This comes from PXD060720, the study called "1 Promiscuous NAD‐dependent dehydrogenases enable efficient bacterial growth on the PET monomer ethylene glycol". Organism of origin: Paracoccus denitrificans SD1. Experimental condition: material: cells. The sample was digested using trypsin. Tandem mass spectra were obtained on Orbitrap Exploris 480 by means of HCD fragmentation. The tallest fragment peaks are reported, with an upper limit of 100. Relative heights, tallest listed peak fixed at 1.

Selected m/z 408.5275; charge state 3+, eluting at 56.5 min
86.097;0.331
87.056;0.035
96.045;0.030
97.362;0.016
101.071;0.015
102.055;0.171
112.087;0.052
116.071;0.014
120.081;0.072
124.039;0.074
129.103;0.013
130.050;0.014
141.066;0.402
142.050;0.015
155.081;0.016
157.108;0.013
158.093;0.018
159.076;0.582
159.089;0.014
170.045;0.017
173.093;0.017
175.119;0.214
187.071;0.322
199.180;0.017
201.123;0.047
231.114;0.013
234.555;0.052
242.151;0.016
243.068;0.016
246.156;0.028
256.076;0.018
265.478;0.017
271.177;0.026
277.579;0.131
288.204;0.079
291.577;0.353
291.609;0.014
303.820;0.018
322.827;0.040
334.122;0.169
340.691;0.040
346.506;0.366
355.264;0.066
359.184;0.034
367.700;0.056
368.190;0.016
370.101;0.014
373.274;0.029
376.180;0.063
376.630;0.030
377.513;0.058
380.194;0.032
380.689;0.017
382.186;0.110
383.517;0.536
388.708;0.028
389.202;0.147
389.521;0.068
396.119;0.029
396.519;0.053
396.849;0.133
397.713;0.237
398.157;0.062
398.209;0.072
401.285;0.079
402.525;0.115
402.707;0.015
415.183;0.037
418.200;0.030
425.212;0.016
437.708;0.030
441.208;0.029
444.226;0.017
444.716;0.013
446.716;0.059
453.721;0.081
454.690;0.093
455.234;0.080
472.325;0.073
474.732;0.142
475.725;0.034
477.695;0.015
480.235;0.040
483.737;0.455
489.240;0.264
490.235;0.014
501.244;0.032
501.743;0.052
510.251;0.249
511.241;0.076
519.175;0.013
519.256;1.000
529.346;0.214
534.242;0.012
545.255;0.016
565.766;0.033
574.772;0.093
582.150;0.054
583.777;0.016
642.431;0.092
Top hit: GEAGDNIGALLR, carrying a calcium ion in place of two protons (+37.947 Da) at an undetermined site, probable
Taxon: Paracoccus denitrificans
Measured neutral mass: 1222.561 Da
Fragment annotation: 86.097 = L/I immonium, 87.056 = N immonium, 102.055 = E immonium, 112.087 = R-17 immonium, 157.108 = y1-18, 158.093 = y1-17, 159.076 = a2, 175.119 = y1, 187.071 = b2, 242.151 = int IGA, 271.177 = y2-17, 288.204 = y2, 322.827 = y9^3, 346.506 = y10^3, 389.521 = y11^3, 401.285 = y3, 402.525 = precursor-18^3, 446.716 = y8-17^2, 472.325 = y4, 474.732 = y9-18^2, 483.737 = y9^2, 510.251 = y10-18^2, 519.256 = y10^2, 529.346 = y5, 574.772 = y11-18^2, 582.150 = b6, 583.777 = y11^2, 642.431 = y6